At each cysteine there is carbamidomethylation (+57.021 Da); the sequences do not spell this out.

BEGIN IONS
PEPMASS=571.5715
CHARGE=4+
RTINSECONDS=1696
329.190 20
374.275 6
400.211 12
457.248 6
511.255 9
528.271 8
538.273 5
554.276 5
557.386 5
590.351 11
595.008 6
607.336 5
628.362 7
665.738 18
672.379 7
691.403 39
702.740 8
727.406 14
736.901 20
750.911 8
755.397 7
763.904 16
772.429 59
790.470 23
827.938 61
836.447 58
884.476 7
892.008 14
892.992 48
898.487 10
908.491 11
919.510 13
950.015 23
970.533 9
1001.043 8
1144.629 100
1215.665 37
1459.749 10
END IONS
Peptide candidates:
#1 AVLTNIQAEKAPQEVTSEVKK, confident
Chemical formula: C99H171N27O34 | Matched intensity: 72% | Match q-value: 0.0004 | Measured neutral mass: 2282.257 Da | Residues whose order the peaks leave open: A1-T4, P12-Q13, S17-E18, V19-K21
Assigned peaks: 374.28: y3; 590.35: y5; 672.38: y12 2+; 691.40: y6; 736.90: y13 2+; 763.90: y14-NH3 2+; 772.43: y14 2+; 790.47: y7; 827.94: y15-NH3 2+; 836.45: y15 2+; 884.48: y16-NH3 2+; 892.99: y16 2+; 919.51: y8; 950.02: y17 2+; 1144.63: y10; 1215.67: y11

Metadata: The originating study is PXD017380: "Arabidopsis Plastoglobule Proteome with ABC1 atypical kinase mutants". Sample from Arabidopsis thaliana. Protease for the digest: trypsin. Acquisition instrument: Q Exactive.